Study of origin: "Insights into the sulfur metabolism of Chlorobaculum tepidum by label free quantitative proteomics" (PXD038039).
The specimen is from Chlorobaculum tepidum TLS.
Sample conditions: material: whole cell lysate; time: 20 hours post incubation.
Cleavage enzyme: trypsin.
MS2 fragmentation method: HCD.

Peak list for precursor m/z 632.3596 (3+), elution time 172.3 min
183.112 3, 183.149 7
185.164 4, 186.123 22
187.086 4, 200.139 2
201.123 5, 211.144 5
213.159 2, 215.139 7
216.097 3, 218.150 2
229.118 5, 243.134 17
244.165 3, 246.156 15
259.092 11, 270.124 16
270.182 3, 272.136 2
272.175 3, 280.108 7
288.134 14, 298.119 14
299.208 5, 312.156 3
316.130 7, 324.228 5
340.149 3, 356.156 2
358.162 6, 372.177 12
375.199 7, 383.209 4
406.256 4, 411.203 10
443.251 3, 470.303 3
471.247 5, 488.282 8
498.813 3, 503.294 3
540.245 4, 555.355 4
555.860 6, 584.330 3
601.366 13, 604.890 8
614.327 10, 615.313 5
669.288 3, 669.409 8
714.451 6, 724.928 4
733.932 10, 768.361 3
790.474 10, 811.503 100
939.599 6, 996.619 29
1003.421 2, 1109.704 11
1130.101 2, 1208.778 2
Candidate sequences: {"EWLEEVLGKPILIEAR": "99%"}
Calculated monoisotopic mass: 1894.0564 Da; Mass error: +0.3 ppm; Share of listed intensity explained: 84%; Protein: Exopolyphosphatase, putative (CT1713, Q8KBS0); Position in protein: 501-516
Marked peaks: y2 (246.156); y3 (375.199); y4 (488.282); y5 (601.366); y6 (714.451); y7 (811.503); y7 2+ (406.256); y8 (939.599); y8 2+ (470.303); y9 (996.619); y9 2+ (498.813); y10 (1109.704); y10 2+ (555.355); y11 (1208.778); y11 2+ (604.890); y12 2+ (669.409); y13 2+ (733.932); y14 2+ (790.474); b2 (316.130); y13-H2O 2+ (724.928); b2-H2O (298.119); b3-H2O (411.203); b4-H2O (540.245); b5-H2O (669.288); b6-H2O (768.361); a2 (288.134); int PI-CO (183.149); int VL-CO (185.164); int GK (186.123); int EV-CO (201.123); int PI (211.144); int VL (213.159); int LE-CO (215.139); int EV (229.118); int LE (243.134); int EE (259.092); int VLG (270.182); int LGK (299.208); int PIL (324.228); int EEV-H2O (340.149); int EEV (358.162); int LEE (372.177); int LEEV (471.247); y10 2+ M+1 (555.860)